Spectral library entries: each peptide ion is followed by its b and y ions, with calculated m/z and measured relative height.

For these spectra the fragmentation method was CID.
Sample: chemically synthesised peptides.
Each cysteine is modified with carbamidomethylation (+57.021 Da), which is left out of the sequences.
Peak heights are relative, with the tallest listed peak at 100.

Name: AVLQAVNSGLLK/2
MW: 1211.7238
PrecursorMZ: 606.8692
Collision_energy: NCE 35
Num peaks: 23
171.113 1 b2
260.197 7 y2
284.197 10 b3
365.727 1 y7(2+)
373.281 6 y3
412.255 10 b4
430.302 9 y4
465.274 13 y9(2+)
483.293 24 b5
517.334 11 y5
521.816 100 y10(2+)
571.351 2 y11(2+)
582.361 22 b6
631.377 36 y6
696.404 5 b7
730.446 48 y7
783.436 5 b8
801.483 53 y8
840.457 3 b9
929.541 29 y9
953.541 11 b10
1042.625 10 y10
1066.625 15 b11

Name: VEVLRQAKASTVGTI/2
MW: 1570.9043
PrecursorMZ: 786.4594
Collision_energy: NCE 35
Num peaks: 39
229.118 7 b2
233.150 1 y2
290.171 2 y3
328.187 9 b3
389.239 4 y4
424.248 1 y9(2+)
441.271 3 b4
462.785 7 b8(2+)
488.277 3 y10(2+)
490.287 6 y5
498.303 9 b9(2+)
541.819 8 b10(2+)
566.328 7 y11(2+)
577.319 8 y6
592.343 8 b11(2+)
597.372 34 b5
622.870 6 y12(2+)
641.878 16 b12(2+)
648.356 9 y7
670.388 6 b13(2+)
672.404 50 y13(2+)
720.912 20 b14(2+)
725.430 22 b6
736.925 6 y14(2+)
776.451 11 y8
796.468 84 b7
847.488 6 y9
924.562 100 b8
975.547 4 y10
995.600 56 b9
1082.632 24 b10
1131.648 7 y11
1183.679 13 b11
1244.732 3 y12
1282.748 9 b12
1339.769 3 b13
1343.801 2 y13
1440.817 1 b14
1472.843 1 y14

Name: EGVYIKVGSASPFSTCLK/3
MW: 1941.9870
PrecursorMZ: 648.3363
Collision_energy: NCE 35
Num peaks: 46
187.071 1 b2
260.197 1 y2
261.141 1 y4(2+)
286.140 3 b3
304.657 1 y5(2+)
378.191 1 y6(2+)
395.229 1 b7(2+)
420.228 2 y3
423.740 1 b8(2+)
426.718 100 y7(2+)
449.203 3 b4
467.256 1 b9(2+)
470.234 25 y8(2+)
502.774 2 b10(2+)
505.752 1 y9(2+)
521.275 5 y4
546.290 8 b11(2+)
549.268 1 y10(2+)
562.287 4 b5
577.779 3 y11(2+)
594.817 1 b12(2+)
608.307 12 y5
627.313 4 y12(2+)
668.351 1 b13(2+)
690.382 1 b6
691.361 25 y13(2+)
711.867 1 b14(2+)
747.903 13 y14(2+)
755.376 9 y6
762.391 1 b15(2+)
789.451 1 b7
829.435 36 y15(2+)
846.472 1 b8
852.428 54 y7
878.969 2 y16(2+)
898.948 2 b17(2+)
907.479 1 y17(2+)
933.504 1 b9
939.460 8 y8
1004.541 2 b10
1010.498 1 y9
1091.573 6 b11
1097.530 1 y10
1154.551 1 y11
1253.620 1 y12
1335.694 1 b13

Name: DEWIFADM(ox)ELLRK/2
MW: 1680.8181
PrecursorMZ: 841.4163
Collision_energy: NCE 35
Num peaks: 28
245.077 3 b2
303.214 7 y2
403.234 3 y6(2+)
416.298 6 y3
431.156 54 b3
496.266 1 y8(2+)
529.382 12 y4
544.240 27 b4
569.800 12 y9(2+)
626.342 17 y10(2+)
658.425 7 y5
691.309 11 b5
719.382 47 y11(2+)
762.346 10 b6
768.364 2 b12(2+)
783.903 39 y12(2+)
805.460 69 y6
877.373 9 b7
920.487 28 y7
991.524 48 y8
1024.408 2 b8
1138.593 100 y9
1153.451 4 b9
1251.677 19 y10
1266.535 5 b10
1379.619 3 b11
1437.756 2 y11
1535.720 8 b12

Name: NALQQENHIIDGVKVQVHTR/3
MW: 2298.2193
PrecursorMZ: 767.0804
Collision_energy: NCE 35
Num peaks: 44
256.651 1 y4(2+)
276.167 4 y2
299.171 20 b3
370.214 6 y6(2+)
413.226 8 y3
427.230 5 b4
434.262 14 y7(2+)
468.220 5 b8(2+)
512.294 94 y4
512.307 94 y9(2+)
524.762 2 b9(2+)
555.289 5 b5
569.820 11 y10(2+)
581.304 4 b10(2+)
626.362 13 y11(2+)
640.353 30 y5
682.904 33 y12(2+)
684.331 10 b6
716.863 4 b13(2+)
739.421 55 y6
751.434 9 y13(2+)
780.910 1 b14(2+)
798.374 1 b7
808.455 35 y14(2+)
830.444 7 b15(2+)
867.516 17 y7
872.976 48 y15(2+)
894.474 8 b16(2+)
935.433 11 b8
937.006 72 y16(2+)
966.584 3 y8
1001.035 100 y17(2+)
1023.606 19 y9
1048.517 11 b9
1057.577 37 y18(2+)
1063.061 6 b19(2+)
1093.095 4 y19(2+)
1138.633 7 y10
1161.601 12 b10
1251.717 4 y11
1276.628 35 b11
1333.650 3 b12
1364.801 1 y12
1432.718 9 b13

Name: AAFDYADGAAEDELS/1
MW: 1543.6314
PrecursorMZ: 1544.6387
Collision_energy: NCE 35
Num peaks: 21
463.203 1 y4
568.240 2 b5
592.246 1 y5
639.277 3 b6
663.283 2 y6
734.320 1 y7
754.304 6 b7
791.342 10 y8
811.326 9 b8
882.363 31 b9
906.369 9 y9
953.400 18 b10
977.406 9 y10
1082.443 26 b11
1140.469 9 y11
1197.469 19 b12
1255.496 5 y12
1326.512 49 b13
1402.564 7 y13
1439.596 100 b14
1473.602 1 y14